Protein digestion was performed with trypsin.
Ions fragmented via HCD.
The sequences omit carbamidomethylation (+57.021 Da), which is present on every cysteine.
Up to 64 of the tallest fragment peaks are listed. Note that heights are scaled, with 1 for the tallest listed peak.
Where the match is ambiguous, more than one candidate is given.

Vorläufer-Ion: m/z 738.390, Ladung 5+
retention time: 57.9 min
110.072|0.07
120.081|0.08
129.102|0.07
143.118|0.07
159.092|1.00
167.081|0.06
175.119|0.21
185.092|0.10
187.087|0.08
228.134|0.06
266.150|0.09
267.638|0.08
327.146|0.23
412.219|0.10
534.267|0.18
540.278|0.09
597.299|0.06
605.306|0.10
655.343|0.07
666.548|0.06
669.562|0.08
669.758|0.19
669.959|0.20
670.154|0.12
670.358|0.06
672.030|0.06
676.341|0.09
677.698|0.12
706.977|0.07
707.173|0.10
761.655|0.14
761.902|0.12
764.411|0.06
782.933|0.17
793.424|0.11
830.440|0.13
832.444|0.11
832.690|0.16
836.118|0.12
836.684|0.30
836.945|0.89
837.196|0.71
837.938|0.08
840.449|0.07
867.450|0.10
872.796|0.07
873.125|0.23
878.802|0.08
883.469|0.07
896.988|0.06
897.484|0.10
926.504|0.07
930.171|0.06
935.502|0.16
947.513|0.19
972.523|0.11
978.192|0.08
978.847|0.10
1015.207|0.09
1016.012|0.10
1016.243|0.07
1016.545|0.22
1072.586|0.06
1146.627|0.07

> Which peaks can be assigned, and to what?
{"175.119": "y1 +R", "534.267": "y4 +PFD", "267.638": "y4^2+", "605.306": "y5 +A", "676.341": "y6 +A", "782.933": "y13^2+", "840.449": "y14^2+ +D", "896.988": "y15^2+ +L", "947.513": "y16^2+ +T", "677.698": "y17^3+ +H", "1072.586": "y18^2+ +L", "764.411": "y19^3+ +F", "793.424": "y20^3+ +S", "836.118": "y21^3+ +Q", "878.802": "y22^3+ +Q", "935.502": "y24^3+ +GL", "978.192": "y25^3+ +Q", "669.562": "y29^5+", "327.146": "b3-18", "412.219": "PSVQ internal", "540.278": "PSVQQ internal", "597.299": "PSVQQG internal", "110.072": "H immonium", "120.081": "F immonium", "159.092": "W immonium", "669.758": "y29^5+ isotope", "669.959": "y29^5+ 2nd isotope", "670.154": "y29^5+ 3rd isotope", "897.484": "y15^2+ isotope"}

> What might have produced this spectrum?
ASWPSVQQGLQQSFLHTLDSYRILQKAAPFDR, 99%